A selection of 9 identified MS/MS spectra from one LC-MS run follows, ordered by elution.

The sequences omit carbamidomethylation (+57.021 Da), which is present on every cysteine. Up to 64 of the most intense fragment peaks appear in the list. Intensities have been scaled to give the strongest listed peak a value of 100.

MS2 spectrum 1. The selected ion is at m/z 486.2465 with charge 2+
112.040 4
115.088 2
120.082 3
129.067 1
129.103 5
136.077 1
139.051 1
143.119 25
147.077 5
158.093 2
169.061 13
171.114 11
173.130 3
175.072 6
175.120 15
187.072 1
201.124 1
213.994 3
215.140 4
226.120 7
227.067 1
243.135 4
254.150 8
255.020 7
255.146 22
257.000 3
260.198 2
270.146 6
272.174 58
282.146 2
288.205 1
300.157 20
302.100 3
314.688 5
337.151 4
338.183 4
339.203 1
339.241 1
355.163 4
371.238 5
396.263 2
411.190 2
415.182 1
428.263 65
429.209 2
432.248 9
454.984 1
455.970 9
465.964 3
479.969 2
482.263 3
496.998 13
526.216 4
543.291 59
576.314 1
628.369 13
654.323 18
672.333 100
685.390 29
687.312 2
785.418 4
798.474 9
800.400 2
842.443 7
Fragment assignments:
- 175.120: y1 +R
- 272.174: y2 +P
- 371.238: y3 +V
- 428.263: y4 +G
- 543.291: y5 +D
- 672.333: y6 +E
- 785.418: y7 +L
- 842.443: y8 +G
- 187.072: b2 +(ac)-SG
- 300.157: b3 +L
- 158.093: y1-NH3
- 255.146: y2-NH3
- 654.323: y6-H2O
- 169.061: b2-H2O
- 282.146: b3-H2O
- 411.190: b4-H2O
- 526.216: b5-H2O
- 143.119: internal-GL-CO
- 171.114: internal-GL
- 215.140: internal-LE-CO
- 243.135: internal-LE
- 254.150: internal-GVP
- 302.100: internal-EDG
- 415.182: internal-GLED
Call: (ac)-SGLEDGVPR
Confidence: very high, 99%
Also possible: nothing close
Elemental formula: C40H66N12O16; Theoretical neutral mass: 970.4720 Da; Mass error: +6.7 ppm; From protein: Intraflagellar transport protein 57 homolog (IFT57, Q9NWB7); Precursor neutral mass: 970.478 Da

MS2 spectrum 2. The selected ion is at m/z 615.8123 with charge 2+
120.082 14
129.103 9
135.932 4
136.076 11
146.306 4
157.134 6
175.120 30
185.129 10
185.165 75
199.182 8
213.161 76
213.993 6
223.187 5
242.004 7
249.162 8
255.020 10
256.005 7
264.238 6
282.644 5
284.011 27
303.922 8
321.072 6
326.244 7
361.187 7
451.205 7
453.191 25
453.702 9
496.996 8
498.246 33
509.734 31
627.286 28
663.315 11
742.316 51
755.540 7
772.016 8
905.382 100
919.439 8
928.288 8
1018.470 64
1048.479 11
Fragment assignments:
- 175.120: y1 +R
- 361.187: y3 +GE
- 498.246: y4 +H
- 627.286: y5 +E
- 742.316: y6 +D
- 905.382: y7 +Y
- 453.191: y7^2
- 1018.470: y8 +L
- 509.734: y8^2
- 213.161: b2 +VL
- 326.244: b3 +L
- 185.165: a2
- 136.076: imm. Y
Call: VLLYDEHGER
Confidence: very high, 99%
Also possible: nothing close
Elemental formula: C54H83N15O18; Theoretical neutral mass: 1229.6041 Da; Mass error: +4.9 ppm; From protein: Intraflagellar transport protein 172 homolog (IFT172, Q9UG01); Precursor neutral mass: 1229.610 Da

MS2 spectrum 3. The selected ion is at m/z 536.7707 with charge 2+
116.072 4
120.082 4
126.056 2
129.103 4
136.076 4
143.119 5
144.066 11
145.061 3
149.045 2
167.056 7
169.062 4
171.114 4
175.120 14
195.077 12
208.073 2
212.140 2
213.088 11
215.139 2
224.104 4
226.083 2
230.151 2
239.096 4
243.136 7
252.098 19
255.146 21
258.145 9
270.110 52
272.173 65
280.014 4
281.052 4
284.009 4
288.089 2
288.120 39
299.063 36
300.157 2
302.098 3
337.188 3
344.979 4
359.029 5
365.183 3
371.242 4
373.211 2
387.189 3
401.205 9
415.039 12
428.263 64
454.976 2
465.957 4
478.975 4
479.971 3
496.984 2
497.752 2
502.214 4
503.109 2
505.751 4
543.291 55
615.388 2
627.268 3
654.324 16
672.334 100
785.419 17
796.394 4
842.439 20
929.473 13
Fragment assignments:
- 175.120: y1 +R
- 272.173: y2 +P
- 371.242: y3 +V
- 428.263: y4 +G
- 543.291: y5 +D
- 672.334: y6 +E
- 785.419: y7 +L
- 842.439: y8 +G
- 929.473: y9 +S
- 144.066: b1 +(ac)-T
- 288.120: b3 +SG
- 401.205: b4 +L
- 255.146: y2-NH3
- 654.324: y6-H2O
- 213.088: b2-H2O
- 270.110: b3-H2O
- 627.268: b6-H2O
- 116.072: a1
- 373.211: a4
- 143.119: internal-GL-CO
- 145.061: internal-SG
- 171.114: internal-GL
- 215.139: internal-LE-CO
- 243.136: internal-LE
- 258.145: internal-SGL
- 300.157: internal-GLE
- 302.098: internal-EDG
- 387.189: internal-SGLE
Call: (ac)-TSGLEDGVPR
Confidence: very high, 99%
Also possible: nothing close
Elemental formula: C44H73N13O18; Theoretical neutral mass: 1071.5197 Da; Mass error: +6.7 ppm; From protein: Intraflagellar transport protein 57 homolog (IFT57, Q9NWB7); Precursor neutral mass: 1071.527 Da

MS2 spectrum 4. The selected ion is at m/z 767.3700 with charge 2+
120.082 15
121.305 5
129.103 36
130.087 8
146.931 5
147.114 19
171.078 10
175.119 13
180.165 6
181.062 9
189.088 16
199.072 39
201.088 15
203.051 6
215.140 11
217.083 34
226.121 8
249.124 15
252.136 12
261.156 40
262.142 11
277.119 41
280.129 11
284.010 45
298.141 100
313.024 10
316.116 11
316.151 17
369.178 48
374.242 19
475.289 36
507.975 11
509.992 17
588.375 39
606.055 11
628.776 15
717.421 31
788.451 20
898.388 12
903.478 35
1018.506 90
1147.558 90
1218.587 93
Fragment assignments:
- 147.114: y1 +K
- 261.156: y2 +N
- 374.242: y3 +L
- 475.289: y4 +T
- 588.375: y5 +L
- 717.421: y6 +E
- 788.451: y7 +A
- 903.478: y8 +D
- 1018.506: y9 +D
- 1147.558: y10 +E
- 1218.587: y11 +A
- 217.083: b2 +ES
- 316.151: b3 +V
- 129.103: y1-H2O
- 130.087: y1-NH3
- 199.072: b2-H2O
- 298.141: b3-H2O
- 369.178: b4-H2O
- 189.088: a2
- 201.088: internal-AE
- 215.140: internal-LT
- 316.116: internal-AED
Call: ESVAEDDAELTLNK
Confidence: very high, 99%
Also possible: nothing close
Elemental formula: C63H104N16O28; Theoretical neutral mass: 1532.7206 Da; Mass error: +3.2 ppm; From protein: Intraflagellar transport protein 57 homolog (IFT57, Q9NWB7); Precursor neutral mass: 1532.725 Da

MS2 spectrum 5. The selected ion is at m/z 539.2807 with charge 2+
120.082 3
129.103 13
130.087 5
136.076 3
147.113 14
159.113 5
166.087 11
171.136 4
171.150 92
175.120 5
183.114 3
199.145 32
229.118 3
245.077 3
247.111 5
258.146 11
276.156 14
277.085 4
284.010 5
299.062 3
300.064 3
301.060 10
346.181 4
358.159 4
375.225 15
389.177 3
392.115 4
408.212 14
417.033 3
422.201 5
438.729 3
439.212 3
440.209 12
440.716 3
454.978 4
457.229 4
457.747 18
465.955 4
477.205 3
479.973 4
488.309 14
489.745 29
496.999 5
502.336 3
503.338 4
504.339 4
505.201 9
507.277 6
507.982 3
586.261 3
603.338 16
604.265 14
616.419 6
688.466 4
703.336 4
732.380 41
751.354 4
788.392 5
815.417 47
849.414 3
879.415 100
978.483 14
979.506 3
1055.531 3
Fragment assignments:
- 147.113: y1 +K
- 276.156: y2 +E
- 375.225: y3 +V
- 488.309: y4 +L
- 603.338: y5 +D
- 732.380: y6 +E
- 879.415: y7 +M(ox)
- 440.209: y7^2
- 978.483: y8 +V
- 489.745: y8^2
- 199.145: b2 +VV
- 346.181: b3 +M(ox)
- 703.336: b6 +EDL
- 129.103: y1-H2O
- 130.087: y1-NH3
- 258.146: y2-H2O
- 815.417: y7-CH4SO
- 408.212: y7-CH4SO^2
- 457.747: y8-CH4SO^2
- 171.150: a2
- 507.277: precursor-CH4SO^2
- 229.118: internal-DL
- 245.077: internal-ED
- 247.111: internal-VM(ox)
- 277.085: internal-M(ox)E
- 358.159: internal-EDL
- 392.115: internal-M(ox)ED
- 457.229: internal-EDLV
- 505.201: internal-M(ox)EDL
Call: VVM(ox)EDLVEK
Confidence: very high, 99%
Also possible: nothing close
Elemental formula: C46H80N10O17S; Theoretical neutral mass: 1076.5424 Da; Mass error: +4.2 ppm; From protein: Intraflagellar transport protein 57 homolog (IFT57, Q9NWB7); Precursor neutral mass: 1076.547 Da

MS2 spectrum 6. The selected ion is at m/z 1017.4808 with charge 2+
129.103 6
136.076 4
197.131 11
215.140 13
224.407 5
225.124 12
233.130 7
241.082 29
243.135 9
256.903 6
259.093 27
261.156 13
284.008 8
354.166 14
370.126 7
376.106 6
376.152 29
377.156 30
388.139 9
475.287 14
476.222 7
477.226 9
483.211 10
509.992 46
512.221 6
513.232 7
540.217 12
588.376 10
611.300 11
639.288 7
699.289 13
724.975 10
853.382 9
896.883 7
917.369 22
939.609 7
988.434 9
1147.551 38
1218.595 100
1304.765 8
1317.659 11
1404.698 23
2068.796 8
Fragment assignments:
- 261.156: y2 +NK
- 475.287: y4 +TL
- 588.376: y5 +L
- 1147.551: y10
- 1218.595: y11 +A
- 1317.659: y12 +V
- 1404.698: y13 +S
- 243.135: b2 +EL
- 129.103: y1-H2O
- 225.124: b2-H2O
- 354.166: b3-H2O
- 483.211: b4-H2O
- 699.289: b6-H2O
- 215.140: a2
- 241.082: internal-EE-H2O
- 259.093: internal-EE
- 370.126: internal-EEE-H2O
- 388.139: internal-EEE
Call: ELEEESVAEDDAELTLNK
Confidence: high, 90%
Also possible: nothing close
Elemental formula: C84H136N20O38; Theoretical neutral mass: 2032.9324 Da; Mass error: +7.2 ppm; From protein: Intraflagellar transport protein 57 homolog (IFT57, Q9NWB7); Precursor neutral mass: 2032.947 Da

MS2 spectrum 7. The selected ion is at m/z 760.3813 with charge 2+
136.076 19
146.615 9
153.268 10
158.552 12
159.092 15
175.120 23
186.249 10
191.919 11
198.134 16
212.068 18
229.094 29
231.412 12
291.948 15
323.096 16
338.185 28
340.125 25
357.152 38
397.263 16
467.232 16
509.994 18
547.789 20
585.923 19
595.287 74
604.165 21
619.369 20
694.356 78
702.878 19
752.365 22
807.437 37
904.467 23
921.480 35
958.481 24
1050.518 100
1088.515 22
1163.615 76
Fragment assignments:
- 175.120: y1 +R
- 338.185: y2 +Y
- 467.232: y3 +E
- 595.287: y4 +Q
- 694.356: y5 +V
- 807.437: y6 +L
- 921.480: y7 +N
- 1050.518: y8 +E
- 1163.615: y9 +L
- 229.094: b2 +NN
- 357.152: b3 +Q
- 904.467: y7-NH3
- 212.068: b2-NH3
- 340.125: b3-NH3
- 136.076: imm. Y
Call: NNQLENLVQEYR
Confidence: very high, 99%
Also possible: nothing close
Elemental formula: C64H102N20O23; Theoretical neutral mass: 1518.7427 Da; Mass error: +3.5 ppm; From protein: Intraflagellar transport protein 57 homolog (IFT57, Q9NWB7); Precursor neutral mass: 1518.748 Da

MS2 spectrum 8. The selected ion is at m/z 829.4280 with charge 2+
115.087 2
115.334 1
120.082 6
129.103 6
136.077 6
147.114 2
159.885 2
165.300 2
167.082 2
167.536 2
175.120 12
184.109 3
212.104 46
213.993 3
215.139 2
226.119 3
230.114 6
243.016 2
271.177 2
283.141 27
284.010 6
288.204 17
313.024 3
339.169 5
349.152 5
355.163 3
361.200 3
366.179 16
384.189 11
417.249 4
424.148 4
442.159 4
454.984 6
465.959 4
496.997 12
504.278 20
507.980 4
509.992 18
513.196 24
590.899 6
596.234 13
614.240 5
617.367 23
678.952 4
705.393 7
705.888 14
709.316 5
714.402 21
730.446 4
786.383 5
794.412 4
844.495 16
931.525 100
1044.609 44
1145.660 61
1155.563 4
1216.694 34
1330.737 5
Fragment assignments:
- 175.120: y1 +R
- 288.204: y2 +L
- 417.249: y3 +E
- 504.278: y4 +S
- 617.367: y5 +L
- 730.446: y6 +I
- 844.495: y7 +N
- 931.525: y8 +S
- 1044.609: y9 +I
- 1145.660: y10 +T
- 1216.694: y11 +A
- 1330.737: y12 +N
- 714.402: y13^2 +P
- 442.159: b4
- 513.196: b5 +A
- 614.240: b6 +T
- 271.177: y2-NH3
- 705.393: y13-H2O^2
- 705.888: y13-NH3^2
- 424.148: b4-H2O
- 596.234: b6-H2O
- 709.316: b7-H2O
- 184.109: internal-PN-CO
- 212.104: internal-PN
- 215.139: internal-TI
- 283.141: internal-PNA
- 384.189: internal-PNAT
Call: DDPNATISNILSELR
Confidence: very high, 99%
Also possible: nothing close
Elemental formula: C69H116N20O27; Theoretical neutral mass: 1656.8319 Da; Mass error: +5.8 ppm; From protein: Intraflagellar transport protein 57 homolog (IFT57, Q9NWB7); Precursor neutral mass: 1656.841 Da

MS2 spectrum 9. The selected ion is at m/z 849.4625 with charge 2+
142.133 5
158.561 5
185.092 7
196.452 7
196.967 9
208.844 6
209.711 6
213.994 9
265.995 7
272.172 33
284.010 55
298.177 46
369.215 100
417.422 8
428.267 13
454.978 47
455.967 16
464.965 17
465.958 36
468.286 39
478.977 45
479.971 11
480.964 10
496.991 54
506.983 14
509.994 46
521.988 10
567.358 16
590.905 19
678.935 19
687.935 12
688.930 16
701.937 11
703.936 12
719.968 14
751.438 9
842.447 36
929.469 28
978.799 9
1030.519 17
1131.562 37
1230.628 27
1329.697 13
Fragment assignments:
- 272.172: y2 +PR
- 428.267: y4 +GV
- 842.447: y8
- 929.469: y9 +S
- 1030.519: y10 +T
- 1131.562: y11 +T
- 1230.628: y12 +V
- 1329.697: y13 +V
- 185.092: b2 +(ac)-AA
- 298.177: b3 +L
- 369.215: b4 +A
- 468.286: b5 +V
- 567.358: b6 +V
- 751.438: b8-H2O
Call: (ac)-AALAVVTTSGLEDGVPR
Confidence: very high, 99%
Also possible: nothing close
Elemental formula: C73H124N20O26; Theoretical neutral mass: 1696.8996 Da; Mass error: +6.4 ppm; From protein: Intraflagellar transport protein 57 homolog (IFT57, Q9NWB7); Precursor neutral mass: 1696.910 Da

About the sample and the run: The sample originates from Homo sapiens. These are HCD spectra.